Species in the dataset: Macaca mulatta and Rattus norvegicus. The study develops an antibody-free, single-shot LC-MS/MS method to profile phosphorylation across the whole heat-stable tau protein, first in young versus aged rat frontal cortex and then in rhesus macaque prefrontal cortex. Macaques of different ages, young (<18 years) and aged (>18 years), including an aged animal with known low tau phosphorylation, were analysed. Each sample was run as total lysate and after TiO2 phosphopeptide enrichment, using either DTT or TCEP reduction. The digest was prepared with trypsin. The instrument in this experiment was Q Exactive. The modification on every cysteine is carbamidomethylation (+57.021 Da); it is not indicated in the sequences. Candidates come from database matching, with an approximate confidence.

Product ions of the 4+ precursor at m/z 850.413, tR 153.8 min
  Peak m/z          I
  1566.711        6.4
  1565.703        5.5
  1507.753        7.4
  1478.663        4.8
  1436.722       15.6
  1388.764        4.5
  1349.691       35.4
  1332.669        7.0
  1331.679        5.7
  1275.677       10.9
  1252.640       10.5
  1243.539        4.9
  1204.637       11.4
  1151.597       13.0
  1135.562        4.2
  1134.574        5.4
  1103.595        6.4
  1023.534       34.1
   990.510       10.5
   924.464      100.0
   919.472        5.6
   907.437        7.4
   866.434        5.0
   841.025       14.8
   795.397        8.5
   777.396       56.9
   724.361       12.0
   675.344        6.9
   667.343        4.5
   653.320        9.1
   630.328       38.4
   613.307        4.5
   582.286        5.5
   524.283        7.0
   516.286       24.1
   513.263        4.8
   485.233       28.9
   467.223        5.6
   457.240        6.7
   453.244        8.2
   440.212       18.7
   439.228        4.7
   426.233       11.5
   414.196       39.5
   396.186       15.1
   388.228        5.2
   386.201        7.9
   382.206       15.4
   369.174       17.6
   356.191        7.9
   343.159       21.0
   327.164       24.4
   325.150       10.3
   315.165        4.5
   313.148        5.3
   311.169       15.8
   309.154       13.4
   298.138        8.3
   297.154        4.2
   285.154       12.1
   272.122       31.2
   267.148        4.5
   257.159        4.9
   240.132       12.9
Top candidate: AEAAAAPAAAAGPNQM(+15.99)SFTFASPTQVFFNGANVR 80%; else AEAAAAPAAAAGP(+15.99)NQMSFTFASPTQVFFNGANVR 20%
The doubt is over which residue is modified.
From protein: ATP synthase F(1) complex subunit delta, mitochondrial (STK11, F7ERL9)
Taxon: Macaca mulatta
Peak labels, taking the likeliest candidate:
m/z 240.132: int. AAP
m/z 257.159: y2-NH3
m/z 272.122: b3
m/z 285.154: int. ANV
m/z 297.154: int. AAGP
m/z 309.154: int. PTQ-H2O
m/z 311.169: int. AAAP
m/z 315.165: a4
m/z 325.150: b4-H2O
m/z 327.164: int. PTQ
m/z 343.159: b4
m/z 382.206: int. PAAAA
m/z 386.201: a5
m/z 388.228: y3
m/z 396.186: b5-H2O
m/z 414.196: b5
m/z 426.233: int. PTQV
m/z 439.228: int. PAAAAG
m/z 457.240: a6
m/z 467.223: b6-H2O
m/z 485.233: b6
m/z 516.286: y5
m/z 582.286: b7
m/z 613.307: y6-NH3
m/z 630.328: y6
m/z 653.320: b8
m/z 675.344: y12(2+)
m/z 724.361: b9
m/z 777.396: y7
m/z 795.397: b10
m/z 866.434: b11
m/z 907.437: y8-NH3
m/z 924.464: y8
m/z 1023.534: y9
m/z 1151.597: y10
m/z 1252.640: y11
m/z 1331.679: y12-H2O
m/z 1332.669: y12-NH3
m/z 1349.691: y12
m/z 1436.722: y13
m/z 1478.663: b17-H2O
m/z 1507.753: y14